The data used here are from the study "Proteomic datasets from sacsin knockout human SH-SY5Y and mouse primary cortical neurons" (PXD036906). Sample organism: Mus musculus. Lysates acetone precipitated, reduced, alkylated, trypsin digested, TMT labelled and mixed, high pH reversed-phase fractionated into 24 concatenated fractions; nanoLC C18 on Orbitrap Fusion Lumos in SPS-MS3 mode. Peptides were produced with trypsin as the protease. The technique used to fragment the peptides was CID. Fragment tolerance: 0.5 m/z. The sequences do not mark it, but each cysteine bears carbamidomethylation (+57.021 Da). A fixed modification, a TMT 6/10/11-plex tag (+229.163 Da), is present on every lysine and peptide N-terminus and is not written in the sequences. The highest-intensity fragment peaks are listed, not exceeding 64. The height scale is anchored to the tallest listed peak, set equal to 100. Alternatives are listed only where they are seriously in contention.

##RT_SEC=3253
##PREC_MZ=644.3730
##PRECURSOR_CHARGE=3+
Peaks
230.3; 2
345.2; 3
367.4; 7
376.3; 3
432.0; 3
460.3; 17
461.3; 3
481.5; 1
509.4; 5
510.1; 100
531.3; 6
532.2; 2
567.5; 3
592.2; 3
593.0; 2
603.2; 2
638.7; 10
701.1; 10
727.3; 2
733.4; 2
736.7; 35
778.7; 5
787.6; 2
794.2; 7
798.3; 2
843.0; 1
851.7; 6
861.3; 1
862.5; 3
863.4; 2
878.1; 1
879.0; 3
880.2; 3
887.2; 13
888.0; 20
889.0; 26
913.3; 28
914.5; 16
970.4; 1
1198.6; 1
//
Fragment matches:
  376.3 y1 +K
  733.4 y2 +K
  367.4 y2^2
  862.5 y3 +E
  432.0 y3^2
  510.1 y5^2 +GV
  567.5 y6^2 +D
  701.1 y9^2 +PVA
  736.7 y10^2 +A
  794.2 y11^2 +D
  345.2 b1 +D
  460.3 b2 +D
  531.3 b3 +A
  727.3 b5 +PV
  798.3 b6 +A
  913.3 b7 +D
  970.4 b8 +G
  1198.6 b10 +VE
  778.7 b11^2 +K
  638.7 precursor-H2O^3
  461.3 b2 isotope
  532.2 b3 isotope
  863.4 y3 isotope
  914.5 b7 isotope
First choice: DDAPVADGVEKK 99%
Modifications: only the fixed ones
Molecular formula: C76[13C]12H146N17[15N]3O27
Calculated mass: 1930.0980 Da
Precursor error: -0.4 ppm
Explained intensity: 74%
Bond coverage: 10 of 11
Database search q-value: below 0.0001
Protein's organism: Mus musculus
Order taken from the database: P4-V5